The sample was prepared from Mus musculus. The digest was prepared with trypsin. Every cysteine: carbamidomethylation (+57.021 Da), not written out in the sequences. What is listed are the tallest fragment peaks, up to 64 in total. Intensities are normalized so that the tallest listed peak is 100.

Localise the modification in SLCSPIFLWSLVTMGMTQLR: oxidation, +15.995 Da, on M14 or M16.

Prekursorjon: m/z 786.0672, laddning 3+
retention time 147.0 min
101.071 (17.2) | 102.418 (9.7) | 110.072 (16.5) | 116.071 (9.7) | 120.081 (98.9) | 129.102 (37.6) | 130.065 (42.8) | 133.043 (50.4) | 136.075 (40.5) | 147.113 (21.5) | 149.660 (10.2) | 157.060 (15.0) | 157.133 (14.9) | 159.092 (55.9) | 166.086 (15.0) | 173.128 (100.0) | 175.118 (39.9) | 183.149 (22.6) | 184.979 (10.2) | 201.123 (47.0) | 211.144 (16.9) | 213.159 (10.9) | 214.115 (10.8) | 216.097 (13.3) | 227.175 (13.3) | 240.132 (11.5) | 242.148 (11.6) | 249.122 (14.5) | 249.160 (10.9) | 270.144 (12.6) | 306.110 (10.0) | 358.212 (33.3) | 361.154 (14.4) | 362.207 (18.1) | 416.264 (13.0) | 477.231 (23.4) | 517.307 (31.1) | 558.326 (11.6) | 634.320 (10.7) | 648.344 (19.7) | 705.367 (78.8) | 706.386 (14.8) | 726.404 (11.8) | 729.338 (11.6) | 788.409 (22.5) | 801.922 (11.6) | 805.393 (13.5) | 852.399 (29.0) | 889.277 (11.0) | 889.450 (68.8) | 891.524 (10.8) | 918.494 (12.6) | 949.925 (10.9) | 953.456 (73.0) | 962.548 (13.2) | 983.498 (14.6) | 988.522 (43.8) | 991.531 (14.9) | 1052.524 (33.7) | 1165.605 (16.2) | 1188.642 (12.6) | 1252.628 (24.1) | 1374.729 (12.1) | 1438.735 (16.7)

site: M14 | peptide: SLCSPIFLWSLVTM(ox)GMTQLR. Ion(s) y5 at 648.344 and y6 at 705.367: match for M14, no match for M16.

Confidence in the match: secure, 99%
Peak assignments: 101.071 imm. Q, 120.081 imm. F, 133.043 imm. C(cam), 159.092 imm. W, 173.128 a2, 175.118 y1, 183.149 internal PI-CO, 201.123 b2, 211.144 internal PI, 213.159 internal LV, 242.148 internal QL, 306.110 internal TM(ox)G, 358.212 internal PIF, 361.154 b3, 416.264 y3, 477.231 y8^2, 517.307 y4, 648.344 y5, 705.367 y6, 788.409 y7-CH4SO, 805.393 b7, 852.399 y7, 889.450 y8-CH4SO, 953.456 y8, 988.522 y9-CH4SO, 1052.524 y9, 1165.605 y10, 1188.642 y11-CH4SO, 1252.628 y11, 1438.735 y12